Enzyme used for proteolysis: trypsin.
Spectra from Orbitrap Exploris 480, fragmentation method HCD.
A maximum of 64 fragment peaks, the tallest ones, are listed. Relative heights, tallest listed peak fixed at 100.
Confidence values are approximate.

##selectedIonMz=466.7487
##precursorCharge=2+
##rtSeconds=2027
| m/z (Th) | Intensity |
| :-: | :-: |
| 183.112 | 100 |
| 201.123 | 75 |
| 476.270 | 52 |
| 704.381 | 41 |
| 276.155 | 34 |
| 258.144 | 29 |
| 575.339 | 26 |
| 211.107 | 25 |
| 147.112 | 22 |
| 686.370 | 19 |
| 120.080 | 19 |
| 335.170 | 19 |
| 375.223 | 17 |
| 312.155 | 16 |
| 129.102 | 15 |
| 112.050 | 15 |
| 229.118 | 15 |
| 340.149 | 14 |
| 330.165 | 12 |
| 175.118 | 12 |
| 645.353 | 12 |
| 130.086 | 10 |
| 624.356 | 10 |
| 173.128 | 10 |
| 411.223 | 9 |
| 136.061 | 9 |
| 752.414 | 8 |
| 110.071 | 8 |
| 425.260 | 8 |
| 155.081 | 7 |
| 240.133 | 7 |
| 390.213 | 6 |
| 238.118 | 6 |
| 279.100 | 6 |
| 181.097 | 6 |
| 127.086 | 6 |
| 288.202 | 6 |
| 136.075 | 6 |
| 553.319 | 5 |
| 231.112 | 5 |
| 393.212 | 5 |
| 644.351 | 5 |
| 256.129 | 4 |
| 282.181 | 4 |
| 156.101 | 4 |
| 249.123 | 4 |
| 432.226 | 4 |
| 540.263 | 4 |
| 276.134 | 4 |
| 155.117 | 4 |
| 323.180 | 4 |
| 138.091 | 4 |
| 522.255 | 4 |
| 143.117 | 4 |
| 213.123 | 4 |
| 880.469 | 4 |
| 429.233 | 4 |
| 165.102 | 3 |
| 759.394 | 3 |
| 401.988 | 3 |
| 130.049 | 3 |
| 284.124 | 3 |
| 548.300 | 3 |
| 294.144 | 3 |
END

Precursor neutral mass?
931.483 Da; that is (m/z − 1.00728) times 2.

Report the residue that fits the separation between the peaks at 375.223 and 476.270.
The step is 101.047; threonine (T) has residue mass 101.048 and matches it.

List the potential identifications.
EVEVTVEK
Posterior probability: 99%

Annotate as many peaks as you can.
{"y1": 147.112, "y2": 276.155, "y3": 375.223, "y4": 476.270, "y5": 575.339, "y6": 704.381, "b2": 229.118, "y1-H2O": 129.102, "y1-NH3": 130.086, "y2-H2O": 258.144, "y6-H2O": 686.370, "b2-H2O": 211.107, "b3-H2O": 340.149, "b5-H2O": 540.263, "a2": 201.123, "a3": 330.165, "int. VEVT": 429.233}

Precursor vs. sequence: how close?
Computed m/z 466.7504, giving -3.6 ppm error.

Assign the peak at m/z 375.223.
The m/z 375.223 peak is y3, meaning the last 3 residues (VEK), charge 1+.

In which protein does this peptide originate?
Low-temperature-induced 65 kDa protein (HID58_009440, A0ABQ8DSM5, Brassica napus), residues 580 to 587; the same sequence is also encoded elsewhere (other genes: 9).